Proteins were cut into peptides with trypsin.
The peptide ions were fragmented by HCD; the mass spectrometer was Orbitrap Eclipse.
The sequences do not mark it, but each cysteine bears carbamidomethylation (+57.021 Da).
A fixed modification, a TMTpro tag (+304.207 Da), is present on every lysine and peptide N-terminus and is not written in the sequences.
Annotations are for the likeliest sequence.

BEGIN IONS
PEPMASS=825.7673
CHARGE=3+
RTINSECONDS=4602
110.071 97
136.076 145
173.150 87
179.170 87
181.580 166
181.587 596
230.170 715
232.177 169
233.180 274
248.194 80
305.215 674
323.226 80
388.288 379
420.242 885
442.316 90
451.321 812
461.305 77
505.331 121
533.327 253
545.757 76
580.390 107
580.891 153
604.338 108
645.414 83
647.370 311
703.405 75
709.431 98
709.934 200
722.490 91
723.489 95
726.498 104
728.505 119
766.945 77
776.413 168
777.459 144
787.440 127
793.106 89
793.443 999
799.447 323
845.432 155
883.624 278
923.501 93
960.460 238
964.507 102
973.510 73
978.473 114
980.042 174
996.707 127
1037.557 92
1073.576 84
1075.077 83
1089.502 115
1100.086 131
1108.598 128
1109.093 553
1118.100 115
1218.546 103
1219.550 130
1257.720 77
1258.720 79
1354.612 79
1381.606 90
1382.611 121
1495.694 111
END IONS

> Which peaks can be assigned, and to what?
b1 (420.242); y1 (451.321); tag ion (305.215); b3 (647.370); y2 (883.624); b2 (533.327); b6-H3PO4 (960.460); b4 (776.413); b5-H3PO4 (845.432); y4++ isotope (580.891); immonium Y (136.076); b8-H3PO4 isotope (1219.550); y3 (996.707); b9-H3PO4 isotope (1382.611); a2 (505.331); b7-H3PO4 (1089.502); y4++ (580.390); b8-H3PO4 (1218.546); y6++ (709.431); b9-H3PO4 (1381.606); y2++ (442.316); p-H3PO4+++ (793.106); y7++ (766.945)

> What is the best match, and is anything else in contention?
DINES(ph)DEEYIKK (near certain, 99%)

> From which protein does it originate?
WD repeat-containing protein, putative (PF3D7_1410300, Q8ILZ2), residues 3393 to 3404.

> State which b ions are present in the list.
b1, b2, b3 and b4.

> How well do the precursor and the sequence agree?
Expected m/z 825.7661; deviation +1.5 ppm.